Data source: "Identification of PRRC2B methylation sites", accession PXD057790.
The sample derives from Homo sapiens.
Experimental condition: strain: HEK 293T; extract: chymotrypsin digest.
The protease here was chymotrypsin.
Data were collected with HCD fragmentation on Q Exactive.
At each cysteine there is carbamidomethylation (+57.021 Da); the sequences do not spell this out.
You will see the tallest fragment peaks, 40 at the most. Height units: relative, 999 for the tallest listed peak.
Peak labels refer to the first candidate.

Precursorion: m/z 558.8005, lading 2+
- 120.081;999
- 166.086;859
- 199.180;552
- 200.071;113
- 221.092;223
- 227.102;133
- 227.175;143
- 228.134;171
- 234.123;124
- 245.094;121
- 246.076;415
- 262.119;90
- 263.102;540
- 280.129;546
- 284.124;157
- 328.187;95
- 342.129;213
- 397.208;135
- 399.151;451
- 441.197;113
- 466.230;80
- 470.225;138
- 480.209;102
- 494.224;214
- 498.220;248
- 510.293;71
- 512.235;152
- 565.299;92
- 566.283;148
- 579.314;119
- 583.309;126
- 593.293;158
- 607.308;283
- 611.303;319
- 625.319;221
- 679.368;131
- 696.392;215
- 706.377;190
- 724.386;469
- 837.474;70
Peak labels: 166.086 y1 +F, 280.129 y2 +N, 607.308 y5 +DVI, 227.175 b2 +LI, 510.293 b5 +GPE, 625.319 b6 +D, 724.386 b7 +V, 837.474 b8 +I, 262.119 y2-H2O, 263.102 y2-NH3, 706.377 b7-H2O, 199.180 a2, 696.392 a7, 227.102 internal-PE, 228.134 internal-IN, 284.124 internal-GPE, 328.187 internal-DVI, 342.129 internal-PED, 397.208 internal-IGPE, 399.151 internal-GPED, 441.197 internal-PEDV, 120.081 F immonium
Candidate: LIGPEDVINF [99%]
Calculated mass: 1115.5863 Da
Matched intensity: 69%
Bond coverage: 6 of 9
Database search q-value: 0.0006
Species: Homo sapiens
Observed mass: 1115.586 Da